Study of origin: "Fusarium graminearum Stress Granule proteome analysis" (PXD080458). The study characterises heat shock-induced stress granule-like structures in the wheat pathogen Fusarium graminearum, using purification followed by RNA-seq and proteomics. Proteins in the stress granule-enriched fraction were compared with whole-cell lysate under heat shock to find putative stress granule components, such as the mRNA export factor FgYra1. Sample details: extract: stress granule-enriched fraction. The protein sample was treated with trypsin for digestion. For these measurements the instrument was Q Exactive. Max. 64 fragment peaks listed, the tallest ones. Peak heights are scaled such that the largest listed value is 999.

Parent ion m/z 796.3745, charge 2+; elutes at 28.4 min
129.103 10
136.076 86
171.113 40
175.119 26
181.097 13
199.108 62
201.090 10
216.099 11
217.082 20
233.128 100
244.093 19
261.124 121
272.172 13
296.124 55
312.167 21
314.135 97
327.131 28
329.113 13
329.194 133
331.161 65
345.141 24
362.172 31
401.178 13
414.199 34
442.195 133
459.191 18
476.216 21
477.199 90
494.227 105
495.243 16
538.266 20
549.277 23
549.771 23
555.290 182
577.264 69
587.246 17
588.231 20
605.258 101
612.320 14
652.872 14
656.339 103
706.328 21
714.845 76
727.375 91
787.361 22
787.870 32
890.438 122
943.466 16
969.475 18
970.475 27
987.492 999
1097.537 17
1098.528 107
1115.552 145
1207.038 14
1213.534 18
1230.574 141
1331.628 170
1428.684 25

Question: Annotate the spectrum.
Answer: 987.492 is y9, 555.290 is y5, 1331.628 is y12, 1115.552 is y10, 1230.574 is y11, 329.194 is y3, 442.195 is int PTDQ, 890.438 is y8, 261.124 is b2, 1098.528 is y10-NH3, 656.339 is y6, 605.258 is b5, 233.128 is a2, 314.135 is int PTD, 727.375 is y7, 477.199 is b4, 136.076 is immonium Y, 714.845 is y13 2+, 577.264 is a5, 199.108 is int PT, 296.124 is int PTD-H2O, 171.113 is int PT-CO, 362.172 is b3, 327.131 is int TDQ-H2O, 175.119 is y1, 1428.684 is y13, 345.141 is int TDQ, 549.771 is y10-NH3 2+, 549.277 is y10-H2O 2+, 312.167 is y3-NH3, 706.328 is y13-NH3 2+, 217.082 is int TD, 588.231 is b5-NH3, 538.266 is y5-NH3, 244.093 is int DQ, 459.191 is b4-H2O, 969.475 is y9-H2O, 1097.537 is y10-H2O, 587.246 is b5-H2O, 272.172 is y2, 181.097 is int PT-H2O, 216.099 is int DQ-CO

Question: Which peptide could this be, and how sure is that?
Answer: YPTDQPYATPEGPR
Estimated confidence: very strong, 99%

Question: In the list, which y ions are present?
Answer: y1, y2, y3, y5, y6, y7, y8, y9, y10, y11, y12 and y13.